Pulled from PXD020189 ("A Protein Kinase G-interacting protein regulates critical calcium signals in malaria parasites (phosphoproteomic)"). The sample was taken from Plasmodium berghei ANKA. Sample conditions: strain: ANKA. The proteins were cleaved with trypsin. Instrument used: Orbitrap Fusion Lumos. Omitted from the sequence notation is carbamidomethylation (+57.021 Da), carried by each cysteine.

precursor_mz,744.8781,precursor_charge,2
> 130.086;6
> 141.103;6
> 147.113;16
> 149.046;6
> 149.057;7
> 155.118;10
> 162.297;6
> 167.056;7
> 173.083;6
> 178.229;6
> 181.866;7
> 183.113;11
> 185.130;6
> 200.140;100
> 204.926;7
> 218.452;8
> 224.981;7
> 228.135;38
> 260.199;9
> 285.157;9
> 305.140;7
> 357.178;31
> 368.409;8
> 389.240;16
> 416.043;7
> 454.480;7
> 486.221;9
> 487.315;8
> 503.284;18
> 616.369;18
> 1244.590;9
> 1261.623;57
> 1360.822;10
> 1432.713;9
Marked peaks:
* 130.086 = y1-NH3
* 147.113 = y1
* 200.140 = a2
* 228.135 = b2
* 260.199 = y2
* 285.157 = b3
* 357.178 = internal INE
* 389.240 = y3
* 503.284 = y4
* 616.369 = y5
* 1244.590 = y11-NH3
* 1261.623 = y11
Potential peptides:
#1 NIGSCNNLINEIK: 99%
Mods: only the fixed ones; Calculated monoisotopic mass: 1487.7402 Da; Precursor mass error: +1.0 ppm; Matched intensity: 66%; Cleavages seen: 7 of 12; Protein match: NE-rich protein (PBANKA_0621300, A0A509AFF7); Protein positions: 1706-1718; Measured neutral mass: 1487.742 Da; Order not fixed by the main ion series: N1-I2, S4-L8